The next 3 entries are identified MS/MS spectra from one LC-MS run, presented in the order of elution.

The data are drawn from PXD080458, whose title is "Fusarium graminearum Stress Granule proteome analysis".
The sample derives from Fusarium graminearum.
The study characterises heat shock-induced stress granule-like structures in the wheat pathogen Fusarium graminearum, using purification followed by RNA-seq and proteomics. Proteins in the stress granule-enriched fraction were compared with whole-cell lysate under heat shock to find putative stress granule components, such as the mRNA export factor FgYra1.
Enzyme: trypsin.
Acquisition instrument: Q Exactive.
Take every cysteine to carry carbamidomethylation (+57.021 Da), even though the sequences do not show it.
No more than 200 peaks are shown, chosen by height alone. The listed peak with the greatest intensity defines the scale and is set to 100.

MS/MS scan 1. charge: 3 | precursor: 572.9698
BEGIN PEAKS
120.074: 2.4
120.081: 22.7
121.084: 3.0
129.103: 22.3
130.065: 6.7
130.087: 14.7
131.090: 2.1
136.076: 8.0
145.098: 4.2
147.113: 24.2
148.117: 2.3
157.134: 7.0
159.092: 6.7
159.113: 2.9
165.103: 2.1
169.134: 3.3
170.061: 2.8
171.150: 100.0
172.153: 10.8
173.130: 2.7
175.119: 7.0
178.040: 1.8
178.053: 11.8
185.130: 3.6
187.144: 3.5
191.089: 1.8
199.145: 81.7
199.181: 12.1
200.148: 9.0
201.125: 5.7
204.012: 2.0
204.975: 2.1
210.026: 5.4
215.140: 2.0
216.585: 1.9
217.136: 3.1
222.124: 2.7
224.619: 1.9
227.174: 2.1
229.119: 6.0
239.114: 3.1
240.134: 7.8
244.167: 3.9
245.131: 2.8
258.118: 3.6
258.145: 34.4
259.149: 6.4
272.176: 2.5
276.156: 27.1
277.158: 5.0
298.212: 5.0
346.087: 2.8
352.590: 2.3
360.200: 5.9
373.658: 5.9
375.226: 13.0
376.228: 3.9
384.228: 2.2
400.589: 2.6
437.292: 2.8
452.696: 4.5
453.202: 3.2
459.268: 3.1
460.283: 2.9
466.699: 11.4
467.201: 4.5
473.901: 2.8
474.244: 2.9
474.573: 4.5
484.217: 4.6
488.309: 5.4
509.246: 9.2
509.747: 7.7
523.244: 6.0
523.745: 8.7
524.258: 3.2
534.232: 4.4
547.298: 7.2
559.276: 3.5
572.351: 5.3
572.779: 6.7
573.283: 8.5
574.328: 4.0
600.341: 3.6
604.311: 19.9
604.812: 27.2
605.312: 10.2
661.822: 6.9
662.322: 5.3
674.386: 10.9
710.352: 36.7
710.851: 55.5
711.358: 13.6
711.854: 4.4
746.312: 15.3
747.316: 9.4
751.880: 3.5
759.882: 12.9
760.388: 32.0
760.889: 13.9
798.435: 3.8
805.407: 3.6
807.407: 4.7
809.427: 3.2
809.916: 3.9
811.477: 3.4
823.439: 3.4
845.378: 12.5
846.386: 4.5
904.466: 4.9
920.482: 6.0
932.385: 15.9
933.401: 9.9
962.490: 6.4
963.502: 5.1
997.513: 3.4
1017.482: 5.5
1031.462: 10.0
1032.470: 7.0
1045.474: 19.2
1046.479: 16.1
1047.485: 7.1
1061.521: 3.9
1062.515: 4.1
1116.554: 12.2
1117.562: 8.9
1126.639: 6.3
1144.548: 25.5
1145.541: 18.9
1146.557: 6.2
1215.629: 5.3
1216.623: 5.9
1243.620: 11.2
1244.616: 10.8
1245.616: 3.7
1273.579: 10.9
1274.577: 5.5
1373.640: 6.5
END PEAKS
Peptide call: VVVPDDRFDWLVEK (confidence 0.99)
Peaks accounted for:
- imm F, 120.081
- imm F iso1, 121.084
- y1-H2O, 129.103
- y1-NH3, 130.087
- y1-NH3 iso1, 131.090
- y1, 147.113
- y1 iso1, 148.117
- imm W, 159.092
- a2, 171.150
- a2 iso1, 172.153
- b2, 199.145
- b2 iso1, 200.148
- internal VE-CO, 201.125
- internal VE, 229.119
- y2-H2O, 258.145
- y2-H2O iso1, 259.149
- y2, 276.156
- y2 iso1, 277.158
- b3, 298.212
- y3, 375.226
- y3 iso1, 376.228
- y11+++, 473.901
- internal PDDR, 484.217
- y4, 488.309
- internal DDRF, 534.232
- y9++, 604.311
- y9++ iso1, 604.812
- y9++ iso2, 605.312
- y10++, 661.822
- y10++ iso1, 662.322
- y5, 674.386
- y11++, 710.352
- y11++ iso1, 710.851
- y11++ iso2, 711.358
- y11++ iso3, 711.854
- internal PDDRFD, 746.312
- internal PDDRFD iso1, 747.316
- y12++, 759.882
- y13++, 809.427

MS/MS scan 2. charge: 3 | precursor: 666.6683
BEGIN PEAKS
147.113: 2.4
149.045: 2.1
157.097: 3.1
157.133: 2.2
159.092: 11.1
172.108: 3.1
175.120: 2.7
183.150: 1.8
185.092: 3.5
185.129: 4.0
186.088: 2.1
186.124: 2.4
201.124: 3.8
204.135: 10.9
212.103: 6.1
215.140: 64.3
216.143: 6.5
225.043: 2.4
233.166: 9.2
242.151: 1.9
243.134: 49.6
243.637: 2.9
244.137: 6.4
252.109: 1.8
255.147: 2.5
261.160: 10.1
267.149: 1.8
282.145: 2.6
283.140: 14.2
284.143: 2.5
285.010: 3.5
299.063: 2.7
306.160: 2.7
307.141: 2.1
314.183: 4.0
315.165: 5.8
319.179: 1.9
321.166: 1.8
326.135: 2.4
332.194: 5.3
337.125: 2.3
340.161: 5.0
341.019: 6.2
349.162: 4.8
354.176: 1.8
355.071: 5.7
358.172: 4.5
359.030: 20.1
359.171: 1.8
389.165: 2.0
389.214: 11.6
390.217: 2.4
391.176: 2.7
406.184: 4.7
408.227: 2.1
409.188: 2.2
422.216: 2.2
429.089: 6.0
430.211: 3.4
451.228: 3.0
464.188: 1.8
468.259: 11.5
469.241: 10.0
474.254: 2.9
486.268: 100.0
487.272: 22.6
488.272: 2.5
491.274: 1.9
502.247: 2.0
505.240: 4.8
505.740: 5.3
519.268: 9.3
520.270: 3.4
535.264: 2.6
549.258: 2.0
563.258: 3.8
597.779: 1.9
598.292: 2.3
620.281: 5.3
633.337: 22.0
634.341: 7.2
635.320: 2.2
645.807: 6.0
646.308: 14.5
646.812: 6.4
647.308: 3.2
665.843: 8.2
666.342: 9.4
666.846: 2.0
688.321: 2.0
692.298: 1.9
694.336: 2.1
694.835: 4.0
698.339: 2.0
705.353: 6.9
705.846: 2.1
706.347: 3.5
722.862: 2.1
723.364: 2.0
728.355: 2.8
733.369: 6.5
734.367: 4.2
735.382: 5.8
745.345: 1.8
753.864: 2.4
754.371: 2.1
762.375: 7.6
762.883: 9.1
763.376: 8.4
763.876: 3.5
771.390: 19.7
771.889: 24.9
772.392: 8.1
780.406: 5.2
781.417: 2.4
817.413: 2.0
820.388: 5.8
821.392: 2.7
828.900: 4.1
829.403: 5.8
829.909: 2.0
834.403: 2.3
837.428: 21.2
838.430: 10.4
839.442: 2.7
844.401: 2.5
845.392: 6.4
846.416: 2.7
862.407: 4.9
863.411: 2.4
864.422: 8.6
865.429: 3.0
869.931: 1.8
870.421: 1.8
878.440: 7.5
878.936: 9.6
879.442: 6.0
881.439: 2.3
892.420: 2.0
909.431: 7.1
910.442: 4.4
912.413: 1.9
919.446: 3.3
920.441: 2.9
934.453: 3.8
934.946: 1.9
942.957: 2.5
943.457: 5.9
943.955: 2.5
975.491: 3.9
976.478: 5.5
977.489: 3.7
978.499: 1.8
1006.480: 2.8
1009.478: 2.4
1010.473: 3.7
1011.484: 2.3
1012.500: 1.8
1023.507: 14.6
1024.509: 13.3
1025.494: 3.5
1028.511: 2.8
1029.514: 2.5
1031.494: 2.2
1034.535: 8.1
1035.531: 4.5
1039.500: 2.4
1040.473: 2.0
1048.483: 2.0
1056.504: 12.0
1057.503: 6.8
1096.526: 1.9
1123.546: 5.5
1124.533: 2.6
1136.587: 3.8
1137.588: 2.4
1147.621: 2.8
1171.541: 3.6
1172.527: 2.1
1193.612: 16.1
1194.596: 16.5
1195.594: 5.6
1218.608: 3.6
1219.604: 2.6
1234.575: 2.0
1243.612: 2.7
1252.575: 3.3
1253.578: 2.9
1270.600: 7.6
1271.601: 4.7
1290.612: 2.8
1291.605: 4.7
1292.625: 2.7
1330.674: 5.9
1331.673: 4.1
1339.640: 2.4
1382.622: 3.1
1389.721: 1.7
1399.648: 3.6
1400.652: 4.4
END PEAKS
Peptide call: IEVDPNHGLWGFFPGQGK (confidence 0.99)
Peaks accounted for:
- y1, 147.113
- imm W, 159.092
- internal GQ, 186.088
- y2-H2O, 186.124
- y2, 204.135
- internal PN, 212.103
- a2, 215.140
- a2 iso1, 216.143
- b2, 243.134
- b2 iso1, 244.137
- internal NH, 252.109
- internal PGQ, 283.140
- internal PGQ iso1, 284.143
- y3-H2O, 314.183
- y3-NH3, 315.165
- y3, 332.194
- internal PGQG, 340.161
- internal PNH, 349.162
- y4, 389.214
- y4 iso1, 390.217
- internal WGF, 391.176
- internal PNHG, 406.184
- internal NHGL, 422.216
- internal FPGQ, 430.211
- internal DPNH, 464.188
- y5-NH3, 469.241
- y5, 486.268
- y5 iso1, 487.272
- y5 iso2, 488.272
- internal PNHGL, 519.268
- internal PNHGL iso1, 520.270
- y6, 633.337
- y6 iso1, 634.341
- internal PNHGLW, 705.353
- y13++, 722.862
- y13++ iso1, 723.364
- y14++, 771.390
- y14++ iso1, 771.889
- y14++ iso2, 772.392
- y7, 780.406
- y15++, 828.900
- y15++ iso1, 829.403
- y15++ iso2, 829.909
- y8, 837.428
- y8 iso1, 838.430
- b8-H2O, 844.401
- b8, 862.407
- b8 iso1, 863.411
- y16++, 878.440
- y16++ iso1, 878.936
- y16++ iso2, 879.442
- y17++, 942.957
- b9, 975.491
- y9-NH3, 1006.480
- y9, 1023.507
- y9 iso1, 1024.509
- y10, 1136.587
- y10 iso1, 1137.588
- y11, 1193.612
- y12, 1330.674
- y12 iso1, 1331.673

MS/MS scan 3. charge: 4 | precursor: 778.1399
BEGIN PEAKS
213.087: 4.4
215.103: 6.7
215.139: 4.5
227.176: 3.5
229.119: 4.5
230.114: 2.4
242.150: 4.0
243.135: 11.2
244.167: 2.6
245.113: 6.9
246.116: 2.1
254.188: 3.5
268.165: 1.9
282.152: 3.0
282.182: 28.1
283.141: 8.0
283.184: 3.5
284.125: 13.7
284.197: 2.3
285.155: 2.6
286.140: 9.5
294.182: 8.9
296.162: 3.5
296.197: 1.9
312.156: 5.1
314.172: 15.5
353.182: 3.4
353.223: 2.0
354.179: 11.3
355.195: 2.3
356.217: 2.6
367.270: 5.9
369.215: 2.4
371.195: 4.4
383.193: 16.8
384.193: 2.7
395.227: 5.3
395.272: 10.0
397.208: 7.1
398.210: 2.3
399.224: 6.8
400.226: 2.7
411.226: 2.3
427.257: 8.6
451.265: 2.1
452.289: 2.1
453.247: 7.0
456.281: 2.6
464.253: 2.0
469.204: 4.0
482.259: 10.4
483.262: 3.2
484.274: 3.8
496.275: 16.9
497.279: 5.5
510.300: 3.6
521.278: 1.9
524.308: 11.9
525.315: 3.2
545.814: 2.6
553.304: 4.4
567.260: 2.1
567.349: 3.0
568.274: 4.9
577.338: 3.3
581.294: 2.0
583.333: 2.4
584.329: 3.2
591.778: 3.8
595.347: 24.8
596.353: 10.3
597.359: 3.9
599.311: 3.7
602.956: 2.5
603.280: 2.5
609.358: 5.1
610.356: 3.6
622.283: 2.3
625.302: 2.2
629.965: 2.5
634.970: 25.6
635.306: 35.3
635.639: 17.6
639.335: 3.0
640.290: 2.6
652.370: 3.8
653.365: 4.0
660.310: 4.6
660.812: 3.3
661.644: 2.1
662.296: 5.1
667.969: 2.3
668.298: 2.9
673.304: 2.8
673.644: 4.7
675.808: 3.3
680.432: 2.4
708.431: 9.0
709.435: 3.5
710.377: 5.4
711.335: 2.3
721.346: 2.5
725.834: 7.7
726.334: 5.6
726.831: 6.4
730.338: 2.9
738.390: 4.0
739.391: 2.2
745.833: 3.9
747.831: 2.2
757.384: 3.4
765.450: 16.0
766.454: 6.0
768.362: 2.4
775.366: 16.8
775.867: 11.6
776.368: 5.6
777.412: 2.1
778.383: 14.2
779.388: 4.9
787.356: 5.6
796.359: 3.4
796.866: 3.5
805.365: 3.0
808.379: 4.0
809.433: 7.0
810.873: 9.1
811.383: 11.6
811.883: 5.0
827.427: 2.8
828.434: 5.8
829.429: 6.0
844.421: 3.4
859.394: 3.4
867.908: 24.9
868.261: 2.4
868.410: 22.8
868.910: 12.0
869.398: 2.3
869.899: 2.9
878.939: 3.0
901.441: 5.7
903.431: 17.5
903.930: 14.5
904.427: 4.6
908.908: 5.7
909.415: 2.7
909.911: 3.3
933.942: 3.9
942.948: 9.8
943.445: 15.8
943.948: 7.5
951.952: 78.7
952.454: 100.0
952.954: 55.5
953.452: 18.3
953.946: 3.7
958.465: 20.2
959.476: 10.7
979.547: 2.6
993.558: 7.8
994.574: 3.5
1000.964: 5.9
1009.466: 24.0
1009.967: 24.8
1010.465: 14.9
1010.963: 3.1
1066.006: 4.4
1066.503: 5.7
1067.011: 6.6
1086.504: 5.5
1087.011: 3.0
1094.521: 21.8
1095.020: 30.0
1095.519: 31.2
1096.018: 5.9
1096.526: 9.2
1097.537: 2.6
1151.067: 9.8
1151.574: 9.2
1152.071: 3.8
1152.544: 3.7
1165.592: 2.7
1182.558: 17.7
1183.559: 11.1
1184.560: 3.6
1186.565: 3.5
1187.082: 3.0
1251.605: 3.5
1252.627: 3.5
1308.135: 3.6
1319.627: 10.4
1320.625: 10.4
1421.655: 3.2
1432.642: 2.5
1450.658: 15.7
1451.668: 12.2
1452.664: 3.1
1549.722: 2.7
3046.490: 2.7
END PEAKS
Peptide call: VDPAIIEALGLDPANAVMHSHGGSGFASTFK (confidence 0.99)
Peaks accounted for:
- internal DP, 213.087
- b2, 215.103
- internal IE-CO, 215.139
- internal II, 227.176
- internal LD, 229.119
- internal ALG, 242.150
- internal IE, 243.135
- internal PAI, 282.182
- internal PAN, 283.141
- internal PAI iso1, 283.184
- internal DPA, 284.125
- internal LGL, 284.197
- internal NAV, 285.155
- internal GLD, 286.140
- y2, 294.182
- internal IEA-H2O, 296.162
- b3, 312.156
- internal IEA, 314.172
- internal PANA, 354.179
- a4, 355.195
- internal IIE, 356.217
- internal EALG, 371.195
- b4, 383.193
- b4 iso1, 384.193
- y3, 395.227
- internal DPAI, 397.208
- internal DPAI iso1, 398.210
- internal LGLD, 399.224
- internal LGLD iso1, 400.226
- internal AIIE, 427.257
- internal PANAV, 453.247
- y4-H2O, 464.253
- y4, 482.259
- y4 iso1, 483.262
- b5, 496.275
- b5 iso1, 497.279
- internal PAIIE, 524.308
- internal PAIIE iso1, 525.315
- y5, 553.304
- y12++, 591.778
- internal PAIIEA, 595.347
- internal PAIIEA iso1, 596.353
- internal PAIIEA iso2, 597.359
- b6, 609.358
- b6 iso1, 610.356
- y19+++, 634.970
- y19+++ iso1, 635.306
- y19+++ iso2, 635.639
- y13++, 660.310
- y13++ iso1, 660.812
- y20+++, 673.304
- y20+++ iso1, 673.644
- y14++, 725.834
- y14++ iso1, 726.334
- y14++ iso2, 726.831
- y7, 757.384
- y15++, 775.366
- y15++ iso1, 775.867
- y15++ iso2, 776.368
- b8, 809.433
- y16++, 810.873
- y8, 844.421
- y17-NH3++, 859.394
- y17++, 867.908
- y17++ iso1, 868.410
- y17++ iso2, 868.910
- y9, 901.441
- y18++, 903.431
- y18++ iso1, 903.930
- y18++ iso2, 904.427
- y19-H2O++, 942.948
- y19-NH3++, 943.445
- y19-NH3++ iso1, 943.948
- y19++, 951.952
- y19++ iso1, 952.454
- y19++ iso2, 952.954
- y19++ iso3, 953.452
- y10, 958.465
- y10 iso1, 959.476
- b10, 979.547
- y20-NH3++, 1000.964
- y20++, 1009.466
- y20++ iso1, 1009.967
- y20++ iso2, 1010.465
- y20++ iso3, 1010.963
- y21++, 1066.006
- y21++ iso1, 1066.503
- y21++ iso2, 1067.011
- y22++, 1094.521
- y22++ iso1, 1095.020
- y22++ iso2, 1095.519
- y22++ iso3, 1096.018
- y23++, 1151.067
- y23++ iso1, 1151.574
- y23++ iso2, 1152.071
- y12, 1182.558
- y12 iso1, 1183.559
- y12 iso2, 1184.560
- y24++, 1186.565
- y13, 1319.627
- y13 iso1, 1320.625
- y14-H2O, 1432.642
- y14, 1450.658
- y14 iso1, 1451.668
- y14 iso2, 1452.664
- y15, 1549.722